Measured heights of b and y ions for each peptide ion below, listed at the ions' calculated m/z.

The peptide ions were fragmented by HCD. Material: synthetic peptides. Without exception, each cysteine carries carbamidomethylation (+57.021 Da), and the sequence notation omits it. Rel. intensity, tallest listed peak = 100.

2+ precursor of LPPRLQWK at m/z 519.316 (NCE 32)
147.11	11	y_1
211.14	9	b_2
333.19	7	y_2
353.22	1	b_6 2+
414.25	5	y_6 2+
446.26	1	b_7 2+
462.77	100	y_7 2+
464.30	1	b_4
574.33	1	y_4
577.38	1	b_5
705.44	10	b_6
730.44	1	y_5
827.49	74	y_6
891.52	5	b_7
924.54	15	y_7

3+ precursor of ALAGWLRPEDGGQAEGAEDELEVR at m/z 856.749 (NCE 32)
175.12	25	y_1
185.13	59	b_2
256.17	10	b_3
274.19	41	y_2
313.19	7	b_4
403.23	15	y_3
499.27	14	b_5
516.31	22	y_4
583.80	1	b_11 2+
612.35	4	b_6
645.36	42	y_5
676.34	7	b_13 2+
711.86	7	b_14 2+
760.38	39	y_6
768.45	29	b_7
776.38	1	b_15 2+
804.89	1	b_16 2+
889.43	44	y_7
900.90	4	y_17 2+
960.46	24	y_8
962.45	1	b_19 2+
978.95	14	y_18 2+
994.55	6	b_9
1017.48	100	y_9
1026.97	4	b_20 2+
1035.49	18	y_19 2+
1109.57	12	b_10
1128.53	18	y_20 2+
1146.53	37	y_10
1148.03	3	b_22 2+
1157.04	19	y_21 2+
1166.60	4	b_11
1192.56	35	y_22 2+
1197.56	1	b_23 2+
1217.56	25	y_11
1223.62	14	b_12
1351.68	13	b_13
1422.71	5	b_14
1459.67	9	y_14
1551.76	3	b_15
1800.79	2	y_17

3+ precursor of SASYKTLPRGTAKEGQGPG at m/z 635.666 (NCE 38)
159.08	59	b_2
173.09	100	y_2
230.11	49	y_3
246.11	33	b_3
358.17	2	y_4
409.17	2	b_4
415.19	2	y_5
502.78	1	b_9 2+
537.27	2	b_5
544.24	1	y_6
577.80	9	y_12 2+
617.33	7	b_12 2+
634.34	12	y_13 2+
638.31	6	b_6
672.33	4	y_7
681.38	3	b_13 2+
684.87	30	y_14 2+
743.37	2	y_8
745.90	2	b_14 2+
748.91	22	y_15 2+
751.40	4	b_7
774.41	3	b_15 2+
830.44	8	y_16 2+
838.44	2	b_16 2+
866.95	1	b_17 2+
873.96	10	y_17 2+
901.44	2	y_10
909.48	3	y_18 2+
1057.54	1	y_11
1154.59	8	y_12
1233.66	2	b_12
1267.68	6	y_13
1368.72	3	y_14

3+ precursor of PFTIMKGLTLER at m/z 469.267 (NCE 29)
175.12	17	y_1
245.13	27	b_2
304.16	4	y_2
346.18	18	b_3
388.21	5	b_7 2+
408.75	17	y_7 2+
417.25	14	y_3
459.26	12	b_4
474.27	38	y_8 2+
518.29	41	y_4
530.81	21	y_9 2+
581.34	100	y_10 2+
590.30	12	b_5
631.38	11	y_5
654.87	78	y_11 2+
688.40	72	y_6
816.49	20	y_7
947.53	13	y_8

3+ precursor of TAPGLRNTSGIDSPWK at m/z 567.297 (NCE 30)
147.11	6	y_1
173.09	17	b_2
333.19	2	y_2
430.24	8	y_3
517.28	15	y_4
630.82	2	y_11 2+
632.30	12	y_5
687.36	7	y_12 2+
715.87	28	y_13 2+
745.39	2	y_6
764.40	100	y_14 2+
799.92	1	y_15 2+
802.41	10	y_7
889.44	3	y_8

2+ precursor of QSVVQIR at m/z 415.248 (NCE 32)
175.12	33	y_1
216.10	5	b_2
258.17	3	y_4 2+
288.20	25	y_2
307.70	1	y_5 2+
315.17	2	b_3
414.23	1	b_4
416.26	83	y_3
515.33	100	y_4
542.29	1	b_5
614.40	56	y_5
655.38	1	b_6
701.43	27	y_6

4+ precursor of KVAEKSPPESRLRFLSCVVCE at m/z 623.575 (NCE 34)
148.06	75	y_1
228.17	9	b_2
299.21	5	b_3
308.09	100	y_2
370.72	1	b_7 2+
407.16	3	y_3
428.25	8	b_4
483.77	1	b_9 2+
556.35	12	b_5
605.33	1	b_11 2+
609.35	1	b_16 3+
643.38	5	b_6
662.69	58	b_17 3+
695.71	90	b_18 3+
728.74	69	b_19 3+
763.38	5	y_12 2+
782.08	4	b_20 3+
827.91	3	y_13 2+
876.43	9	y_14 2+
924.96	12	y_15 2+
966.53	8	b_9
968.47	4	y_16 2+
993.53	4	b_17 2+
1043.07	17	b_18 2+
1092.60	3	b_19 2+

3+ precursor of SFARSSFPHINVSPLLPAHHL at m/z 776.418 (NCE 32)
269.16	50	y_2
392.19	4	b_7 2+
406.22	7	y_3
440.72	19	b_8 2+
509.25	100	b_9 2+
565.79	31	b_10 2+
574.31	51	y_5
622.81	85	b_11 2+
672.35	34	b_12 2+
687.39	6	y_6
715.86	28	b_13 2+
764.39	6	b_14 2+
783.38	57	b_7
820.93	25	b_15 2+
877.47	24	b_16 2+
897.53	45	y_8
961.52	14	b_18 2+
984.56	27	y_9
1017.49	27	b_9
1130.57	6	b_10
1197.67	20	y_11

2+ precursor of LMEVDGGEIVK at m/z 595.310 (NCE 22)
147.11	8	y_1
245.13	57	b_2
246.18	3	y_2
359.19	5	y_7 2+
359.27	1	y_3
374.17	50	b_3
473.24	35	b_4
473.25	35	y_9 2+
538.77	17	y_10 2+
545.33	4	y_5
588.27	2	b_5
602.35	7	y_6
717.38	83	y_7
816.45	51	y_8
831.36	1	b_8
944.44	3	b_9
945.49	100	y_9
1043.51	3	b_10
1076.53	11	y_10